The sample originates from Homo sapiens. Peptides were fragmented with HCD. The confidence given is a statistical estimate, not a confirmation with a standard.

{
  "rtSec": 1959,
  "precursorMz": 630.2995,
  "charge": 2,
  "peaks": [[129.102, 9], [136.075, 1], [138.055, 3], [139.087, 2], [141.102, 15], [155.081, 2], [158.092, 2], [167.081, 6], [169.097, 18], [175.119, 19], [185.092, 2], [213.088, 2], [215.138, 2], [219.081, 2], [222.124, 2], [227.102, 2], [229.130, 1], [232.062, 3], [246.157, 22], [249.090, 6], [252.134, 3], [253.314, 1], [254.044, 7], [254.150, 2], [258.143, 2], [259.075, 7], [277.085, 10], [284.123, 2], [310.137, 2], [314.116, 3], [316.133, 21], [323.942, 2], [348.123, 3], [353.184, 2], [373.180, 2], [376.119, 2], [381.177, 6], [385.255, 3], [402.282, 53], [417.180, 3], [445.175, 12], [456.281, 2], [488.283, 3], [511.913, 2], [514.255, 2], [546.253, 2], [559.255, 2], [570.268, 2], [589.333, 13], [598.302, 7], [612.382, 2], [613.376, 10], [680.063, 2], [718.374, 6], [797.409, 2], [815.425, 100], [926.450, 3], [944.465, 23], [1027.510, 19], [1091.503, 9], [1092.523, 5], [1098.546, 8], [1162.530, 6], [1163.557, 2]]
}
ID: PAM[+15.9949]EPETLEAR - 99%
Mods: oxidation on M3 | Calculated mass: 1258.5864 Da | Mass error: -1.5 ppm | Cleavages seen: 9 of 10 | Source protein: ADP-ribosylation factor-binding protein GGA1 (GGA1, Q9UJY5) | Protein's organism: Homo sapiens | Measured neutral mass: 1258.584 Da
Peak labels: 141.102 is a2; 158.092 is y1-NH3; 169.097 is b2; 175.119 is y1; 215.138 is internal-TL; 219.081 is internal-AM[+15.9949]; 227.102 is internal-EP; 229.130 is y2-NH3; 246.157 is y2; 249.090 is internal-M[+15.9949]E-CO; 252.134 is b3-CH4SO; 259.075 is internal-M[+15.9949]E-H2O; 277.085 is internal-M[+15.9949]E; 316.133 is b3; 348.123 is internal-AM[+15.9949]E; 381.177 is b4-CH4SO; 417.180 is a4; 445.175 is b4; 488.283 is y4; 514.255 is y9-CH4SO 2+; 546.253 is y9 2+; 589.333 is y5; 598.302 is p-CH4SO 2+; 718.374 is y6; 797.409 is y7-H2O; 815.425 is y7; 926.450 is y8-H2O; 944.465 is y8; 1027.510 is y9-CH4SO; 1091.503 is y9; 1098.546 is y10-CH4SO; 1162.530 is y10